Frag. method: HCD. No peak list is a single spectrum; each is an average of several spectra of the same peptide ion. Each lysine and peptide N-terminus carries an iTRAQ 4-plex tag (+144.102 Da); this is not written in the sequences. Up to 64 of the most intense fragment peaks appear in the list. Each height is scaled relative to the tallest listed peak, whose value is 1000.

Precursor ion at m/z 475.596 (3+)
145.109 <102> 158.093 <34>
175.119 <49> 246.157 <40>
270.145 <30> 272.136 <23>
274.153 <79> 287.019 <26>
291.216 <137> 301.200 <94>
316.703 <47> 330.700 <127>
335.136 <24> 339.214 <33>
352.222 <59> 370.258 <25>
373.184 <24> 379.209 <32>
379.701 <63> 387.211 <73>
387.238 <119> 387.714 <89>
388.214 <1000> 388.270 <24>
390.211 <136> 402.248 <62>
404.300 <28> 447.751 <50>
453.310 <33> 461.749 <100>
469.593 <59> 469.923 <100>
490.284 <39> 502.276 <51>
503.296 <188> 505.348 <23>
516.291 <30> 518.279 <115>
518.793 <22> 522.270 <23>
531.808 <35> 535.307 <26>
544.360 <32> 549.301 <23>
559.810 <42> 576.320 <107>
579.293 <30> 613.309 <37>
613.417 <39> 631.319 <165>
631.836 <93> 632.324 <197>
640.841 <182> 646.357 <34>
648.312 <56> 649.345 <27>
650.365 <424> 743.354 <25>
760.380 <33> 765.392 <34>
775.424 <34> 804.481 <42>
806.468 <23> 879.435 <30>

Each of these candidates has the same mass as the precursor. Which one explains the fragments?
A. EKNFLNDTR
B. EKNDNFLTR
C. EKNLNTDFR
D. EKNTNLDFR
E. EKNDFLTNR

Choice E (EKNDFLTNR). Matching the b and y ions to the spectrum gives 6 for A, 9 for B, 7 for C, 6 for D and 12 for E.

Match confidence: near certain
Ion assignments: [(175.12, "y1 +R"), (390.21, "y3 +TN"), (503.30, "y4 +L"), (650.37, "y5 +F"), (765.39, "y6 +D"), (879.44, "y7 +N"), (576.32, "y8^2 +K"), (274.15, "b1 +E"), (330.70, "b3^2 +KN"), (775.42, "b4 +D"), (388.21, "b4^2"), (461.75, "b5^2 +F"), (158.09, "y1-NH3"), (272.14, "y2-NH3"), (373.18, "y3-NH3"), (379.21, "b4-H2O^2"), (379.70, "b4-NH3^2"), (559.81, "b7-H2O^2"), (246.16, "a1"), (469.59, "prec-H2O^3"), (469.92, "prec-NH3^3"), (502.28, "internal KND"), (649.35, "internal KNDF"), (145.11, "intact tag")]